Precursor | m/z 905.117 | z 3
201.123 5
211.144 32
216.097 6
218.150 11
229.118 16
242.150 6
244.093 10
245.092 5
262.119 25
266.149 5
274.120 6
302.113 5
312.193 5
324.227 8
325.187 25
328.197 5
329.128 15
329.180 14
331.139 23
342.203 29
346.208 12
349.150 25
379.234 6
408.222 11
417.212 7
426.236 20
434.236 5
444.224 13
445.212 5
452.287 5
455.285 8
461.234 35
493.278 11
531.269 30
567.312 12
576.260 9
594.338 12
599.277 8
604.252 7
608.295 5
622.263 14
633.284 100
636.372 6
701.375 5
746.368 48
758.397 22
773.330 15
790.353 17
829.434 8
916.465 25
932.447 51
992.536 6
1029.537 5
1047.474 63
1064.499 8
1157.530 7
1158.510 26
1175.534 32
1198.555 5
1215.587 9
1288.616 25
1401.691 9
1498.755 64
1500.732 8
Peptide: FNSLC(+57.02)PAPLNTPLLQDWLGDDQAK
Chance of being right: 0.99
Matched intensity: 80%
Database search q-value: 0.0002
Protein match: 3-oxoacyl-[acyl-carrier-protein] reductase (BJF96_g6287, A0A366NFM8)
Observed mass: 2712.329 Da
Residues whose order the peaks leave open: F1-N2, L4-C5, P6-A7, P8-T11, A23-K24
Ion assignments: {"201.123": "y2-NH3", "211.144": "PL internal", "216.097": "NT internal", "218.150": "y2", "242.150": "LQ internal", "244.093": "QD internal", "245.092": "b2-NH3", "262.119": "b2", "266.149": "PAP internal", "274.120": "LC(+57.02) internal", "302.113": "DW internal", "312.193": "TPL internal", "324.227": "PLL internal", "325.187": "PLN internal", "328.197": "y3-H2O", "329.128": "C(+57.02)PA internal", "329.180": "y3-NH3", "331.139": "b3-H2O", "346.208": "y3", "349.150": "b3", "379.234": "PAPL internal", "426.236": "PLNT internal", "444.224": "b4-H2O", "445.212": "b4-NH3", "452.287": "PLLQ internal", "461.234": "y4", "493.278": "PAPLN internal", "567.312": "PLLQD internal", "576.260": "y5", "604.252": "b5-H2O", "622.263": "b5", "633.284": "y6", "636.372": "PLNTPL internal", "746.368": "y7", "773.330": "b7-NH3", "790.353": "b7", "932.447": "y8", "1047.474": "y9", "1157.530": "y10-H2O", "1158.510": "y10-NH3", "1175.534": "y10", "1198.555": "b11-NH3", "1215.587": "b11", "1288.616": "y11", "1401.691": "y12", "1498.755": "y13"}

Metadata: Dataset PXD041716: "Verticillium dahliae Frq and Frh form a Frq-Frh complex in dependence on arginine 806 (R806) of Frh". The specimen is from Verticillium dahliae JR2. Sample conditions: strain: JR2; material: mycelium; medium: simulated xylem medium; time: 2 days; extract: GFP pull-down eluate. For digestion, trypsin was used. Which instrument? Q Exactive HF. Where isotope peaks gave a fragment's charge, it was converted to its singly charged m/z.